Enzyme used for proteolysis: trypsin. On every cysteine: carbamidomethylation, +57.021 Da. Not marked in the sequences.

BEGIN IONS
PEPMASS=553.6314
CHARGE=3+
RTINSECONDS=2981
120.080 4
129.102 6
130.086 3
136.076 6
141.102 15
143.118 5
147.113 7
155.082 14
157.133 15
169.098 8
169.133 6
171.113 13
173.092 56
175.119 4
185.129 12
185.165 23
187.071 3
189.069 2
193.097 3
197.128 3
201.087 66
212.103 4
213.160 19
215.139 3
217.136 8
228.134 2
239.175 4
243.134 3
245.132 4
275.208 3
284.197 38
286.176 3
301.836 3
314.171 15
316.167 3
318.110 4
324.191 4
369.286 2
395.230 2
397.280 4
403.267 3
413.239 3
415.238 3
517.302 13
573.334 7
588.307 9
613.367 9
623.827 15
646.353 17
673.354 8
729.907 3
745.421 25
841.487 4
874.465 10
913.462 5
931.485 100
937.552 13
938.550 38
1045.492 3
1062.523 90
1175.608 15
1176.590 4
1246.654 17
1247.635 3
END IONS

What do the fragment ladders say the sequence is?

Precursor (3+) at m/z 553.6314: neutral mass 1657.872 Da.

y-ion series, C-terminus onward, starting at 19.018 (water plus a proton):
y1 147.113: +128.095 = K
y2 275.208: +128.095 = K
y3 403.267: +128.059 = Q
y5 646.353: +243.086 = a gap (could be D + Q, or E + N, or G + W, in either order)
y6 745.421: +99.068 = V
y7 874.465: +129.044 = E
y8 931.485: +57.020 = G
y9 1062.523: +131.038 = M
y10 1175.608: +113.085 = L/I
y11 1246.654: +71.046 = A
MH+ exceeds the last y ion by 412.23, corresponding to unidentified residues

Beginning at a proton (1.007), read the b ions from the N-terminus:
b2 201.087: +200.080 = a gap (could be A + E, in either order)
b3 314.171: +113.084 = L/I
b4 413.239: +99.068 = V

So far the sequence reads <gap 200.080>LVALMGEV<gap 243.086>QKK, with masses in place of the unread parts. L is written for L/I.

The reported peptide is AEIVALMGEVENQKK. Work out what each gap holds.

- AE: calculated 200.080, observed 200.080
- EN: calculated 243.086, observed 243.086
The whole peptide comes to 1657.871 Da, against 1657.872 measured.

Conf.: almost certain
Peaks accounted for:
  129.102 y1-H2O
  130.086 y1-NH3
  143.118 int(VA-CO)
  147.113 y1
  157.133 int(AL-CO)
  171.113 int(VA)
  173.092 a2
  185.129 int(AL)
  185.165 int(IV-CO)
  187.071 int(GE)
  189.069 int(MG)
  201.087 b2
  213.160 int(IV)
  215.139 int(EI-CO)
  217.136 int(LM-CO)
  243.134 int(EI)
  245.132 int(LM)
  275.208 y2
  284.197 int(IVA)
  286.176 a3
  314.171 b3
  316.167 int(ALM)
  318.110 int(MGE)
  395.230 b4-H2O
  397.280 int(IVAL)
  403.267 y3
  413.239 b4
  415.238 int(VALM)
  588.307 y10^2
  623.827 y11^2
  646.353 y5
  673.354 y12^2
  729.907 y13^2
  745.421 y6
  874.465 y7
  931.485 y8
  1045.492 y9-NH3
  1062.523 y9
  1175.608 y10
  1246.654 y11